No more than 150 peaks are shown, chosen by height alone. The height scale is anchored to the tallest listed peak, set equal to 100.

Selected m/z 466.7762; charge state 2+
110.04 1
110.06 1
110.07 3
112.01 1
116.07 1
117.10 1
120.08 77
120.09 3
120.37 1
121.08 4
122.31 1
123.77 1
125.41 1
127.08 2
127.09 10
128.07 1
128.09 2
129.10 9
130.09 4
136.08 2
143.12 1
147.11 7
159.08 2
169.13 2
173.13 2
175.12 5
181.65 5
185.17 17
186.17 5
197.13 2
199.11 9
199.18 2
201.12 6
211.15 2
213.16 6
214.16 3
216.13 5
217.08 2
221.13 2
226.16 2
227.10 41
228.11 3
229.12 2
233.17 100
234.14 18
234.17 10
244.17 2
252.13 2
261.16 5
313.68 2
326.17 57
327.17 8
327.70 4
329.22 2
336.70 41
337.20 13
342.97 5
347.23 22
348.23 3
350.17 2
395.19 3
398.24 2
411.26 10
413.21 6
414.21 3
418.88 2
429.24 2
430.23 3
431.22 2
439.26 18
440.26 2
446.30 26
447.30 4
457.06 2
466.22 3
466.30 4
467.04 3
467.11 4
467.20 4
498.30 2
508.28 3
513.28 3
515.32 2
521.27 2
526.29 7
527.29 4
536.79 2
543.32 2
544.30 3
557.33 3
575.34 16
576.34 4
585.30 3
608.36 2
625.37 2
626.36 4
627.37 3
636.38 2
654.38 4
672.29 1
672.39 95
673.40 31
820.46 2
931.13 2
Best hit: FIPEVLSK
Assignment confidence: confident, 99%
Formula: C45H73N9O12
Monoisotopic mass: 931.5379 Da
Mass error: -0.0 ppm
Bonds covered: 6 of 7
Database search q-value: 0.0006
Source protein: Ribulose-phosphate 3-epimerase (rpe, P9WI51)
Location: 151-158
Precursor neutral mass: 931.538 Da
Residues the ladder does not order: F1-I2
Labelled peaks:
* 120.08 = immonium F
* 121.08 = immonium F 13C
* 129.10 = y1-H2O
* 130.09 = y1-NH3
* 147.11 = y1
* 173.13 = internal LS-CO
* 185.17 = internal VL-CO
* 186.17 = internal VL-CO 13C
* 199.11 = internal PE-CO
* 201.12 = internal LS
* 211.15 = internal IP
* 213.16 = internal VL
* 216.13 = y2-H2O
* 227.10 = internal PE
* 228.11 = internal PE 13C
* 229.12 = internal EV
* 233.17 = a2
* 234.14 = y2
* 234.17 = a2 13C
* 261.16 = b2
* 326.17 = internal PEV
* 327.17 = internal PEV 13C
* 327.70 = y6-H2O^2+
* 329.22 = y3-H2O
* 336.70 = y6^2+
* 337.20 = y6^2+ 13C
* 347.23 = y3
* 348.23 = y3 13C
* 429.24 = internal EVLS
* 439.26 = internal IPEV
* 440.26 = internal IPEV 13C
* 446.30 = y4
* 447.30 = y4 13C
* 526.29 = internal PEVLS
* 527.29 = internal PEVLS 13C
* 557.33 = y5-H2O
* 575.34 = y5
* 576.34 = y5 13C
* 654.38 = y6-H2O
* 672.39 = y6
* 673.40 = y6 13C

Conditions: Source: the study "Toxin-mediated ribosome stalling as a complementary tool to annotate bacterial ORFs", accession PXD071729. Species sampled: Mycobacterium tuberculosis H37Rv. Proteolysis was carried out with trypsin. Recorded on Orbitrap Eclipse.